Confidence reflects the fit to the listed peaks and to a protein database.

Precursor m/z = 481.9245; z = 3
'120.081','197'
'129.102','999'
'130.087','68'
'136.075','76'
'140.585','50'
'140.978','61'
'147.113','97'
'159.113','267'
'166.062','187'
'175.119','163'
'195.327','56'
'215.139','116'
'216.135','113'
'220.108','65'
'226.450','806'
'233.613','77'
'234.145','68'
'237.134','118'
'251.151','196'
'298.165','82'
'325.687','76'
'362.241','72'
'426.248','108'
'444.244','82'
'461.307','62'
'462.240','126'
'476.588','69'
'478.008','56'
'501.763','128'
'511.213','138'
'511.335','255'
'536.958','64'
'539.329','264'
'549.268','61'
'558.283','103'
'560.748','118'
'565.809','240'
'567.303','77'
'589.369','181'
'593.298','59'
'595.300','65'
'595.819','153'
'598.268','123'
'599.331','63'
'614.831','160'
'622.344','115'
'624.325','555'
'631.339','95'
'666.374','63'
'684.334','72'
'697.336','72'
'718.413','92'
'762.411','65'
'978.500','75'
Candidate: SKLHEMEGAVKSK (confidence 99%)
PTMs: none; Formula: C61H106N18O20S; Precursor error: -2.4 ppm; Bonds covered: 10 of 12; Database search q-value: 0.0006; Protein match: Myosin-11 (MYH11, P35749); Residues: 1799-1811; Organism: Homo sapiens; Observed mass: 1442.752 Da; Stretches of unproven order: S1-K2, G8-A9
Fragment assignments: 147.113 (y1) | 234.145 (y2) | 362.241 (y3) | 461.307 (y4) | 589.369 (y6) | 718.413 (y7) | 978.500 (y9) | 558.283 (y10²⁺) | 614.831 (y11²⁺) | 216.135 (b2) | 298.165 (b5²⁺) | 129.102 (y1-H2O) | 130.087 (y1-NH3)

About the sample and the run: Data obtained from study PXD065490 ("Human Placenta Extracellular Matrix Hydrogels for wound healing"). This sample is of Homo sapiens origin. Conditions of this sample: material: decellularized placental extracellular matrix. Digestion was done with trypsin. Instrument: Orbitrap Exploris 480.